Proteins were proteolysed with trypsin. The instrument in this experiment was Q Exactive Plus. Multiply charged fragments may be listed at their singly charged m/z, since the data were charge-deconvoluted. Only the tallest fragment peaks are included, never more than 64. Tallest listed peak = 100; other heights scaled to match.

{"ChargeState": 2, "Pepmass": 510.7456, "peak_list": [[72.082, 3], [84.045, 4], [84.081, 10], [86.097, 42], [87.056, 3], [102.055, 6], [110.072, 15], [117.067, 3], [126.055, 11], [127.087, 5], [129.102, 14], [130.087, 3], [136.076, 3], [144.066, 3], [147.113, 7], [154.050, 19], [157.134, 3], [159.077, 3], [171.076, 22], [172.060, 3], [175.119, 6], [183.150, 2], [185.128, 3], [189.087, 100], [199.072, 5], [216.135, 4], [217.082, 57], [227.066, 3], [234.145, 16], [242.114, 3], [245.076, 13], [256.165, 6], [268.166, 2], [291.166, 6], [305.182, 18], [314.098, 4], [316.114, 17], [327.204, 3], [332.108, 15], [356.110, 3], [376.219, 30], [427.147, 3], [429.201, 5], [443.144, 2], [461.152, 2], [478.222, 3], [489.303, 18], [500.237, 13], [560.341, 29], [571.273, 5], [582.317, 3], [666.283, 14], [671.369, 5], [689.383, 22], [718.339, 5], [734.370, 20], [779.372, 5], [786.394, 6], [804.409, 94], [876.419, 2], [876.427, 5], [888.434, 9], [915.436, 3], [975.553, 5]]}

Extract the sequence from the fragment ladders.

Converting the precursor at m/z 510.7456 (2+) to neutral mass gives 1019.477 Da.

We read the y series from the C-terminus, starting from water plus a proton (19.018):
y1 147.113: +128.095 = K
y2 234.145: +87.032 = S
y3 305.182: +71.037 = A
y4 376.219: +71.037 = A
y5 489.303: +113.084 = L/I
y6 560.341: +71.038 = A
y7 689.383: +129.042 = E
y8 804.409: +115.026 = D
Beyond the last y ion, up to the whole peptide (MH+): 216.07 = a mass that would fit D + T, or E + S

Starting from a proton (1.007), the b series reads from the N-terminus:
b2 217.082: +216.075 = a mass that would fit D + T, or E + S
b3 332.108: +115.026 = D
b4 461.152: +129.044 = E

So far the sequence reads (216.075 Da)DEALAASK, with masses in place of the unread parts. L = Leu or Ile.

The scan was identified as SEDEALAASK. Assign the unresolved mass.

- SE: calculated 216.075, observed 216.075
Calculated mass 1019.477 Da; observed 1019.477 Da.

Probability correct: 99%
Fragment annotation:
ion	m/z
y1	147.113
y2	234.145
y3	305.182
y4	376.219
y5	489.303
y6	560.341
y7	689.383
y8	804.409
b2	217.082
b3	332.108
b4	461.152
y1-H2O	129.102
y1-NH3	130.087
y2-H2O	216.135
y7-H2O	671.369
y8-H2O	786.394
y9-H2O	915.436
b2-H2O	199.072
b3-H2O	314.098
b4-H2O	443.144
a2	189.087
int AL-CO	157.134
int AS	159.077
int AL	185.128
int ED-H2O	227.066
int ED	245.076
int ALA	256.165
int DEA	316.114
int ALAA	327.204
int DEAL	429.201
E-H2O immonium	84.045
K-NH3 immonium	84.081
L/I immonium	86.097
E immonium	102.055